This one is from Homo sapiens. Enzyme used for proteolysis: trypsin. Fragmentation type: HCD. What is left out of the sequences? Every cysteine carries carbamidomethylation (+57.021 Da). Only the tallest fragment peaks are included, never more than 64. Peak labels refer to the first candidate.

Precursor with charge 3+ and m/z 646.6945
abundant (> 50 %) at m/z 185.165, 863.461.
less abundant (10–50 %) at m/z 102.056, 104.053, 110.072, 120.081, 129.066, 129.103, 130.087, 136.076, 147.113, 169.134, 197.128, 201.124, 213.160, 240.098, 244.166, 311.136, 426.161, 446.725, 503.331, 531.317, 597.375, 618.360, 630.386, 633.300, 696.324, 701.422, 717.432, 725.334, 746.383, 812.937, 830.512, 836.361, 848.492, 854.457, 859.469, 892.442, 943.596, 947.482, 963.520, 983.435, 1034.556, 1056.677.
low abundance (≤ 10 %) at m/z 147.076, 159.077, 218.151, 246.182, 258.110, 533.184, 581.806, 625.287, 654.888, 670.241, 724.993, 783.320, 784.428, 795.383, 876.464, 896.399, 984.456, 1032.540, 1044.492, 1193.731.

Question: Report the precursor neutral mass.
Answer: 1937.062 Da, calculated as (m/z − 1.00728) × 3.

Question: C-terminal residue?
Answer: That is lysine (K).

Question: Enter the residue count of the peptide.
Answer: It has 18 residues.

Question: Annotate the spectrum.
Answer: 147.113 y1 +K, 503.331 y4 +LRS, 618.360 y5 +D, 717.432 y6 +V, 830.512 y7 +L, 943.596 y8 +I, 1056.677 y9 +L, 1193.731 y10 +H, 597.375 y10 2+, 654.888 y11 2+ +N[Deamidated], 784.428 y14 2+ +GSD, 812.937 y15 2+ +G, 863.461 y16 2+ +T, 213.160 b2 +IV, 129.103 y1-H2O, 130.087 y1-NH3, 854.457 y16-H2O 2+, 185.165 a2, 110.072 imm. H

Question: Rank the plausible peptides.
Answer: IVTGGSDN[Deamidated]HLILVDLRSK - near certain, 99%

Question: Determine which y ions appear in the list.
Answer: y1, y4, y5, y6, y7, y8, y9, y10, y11, y14, y15 and y16.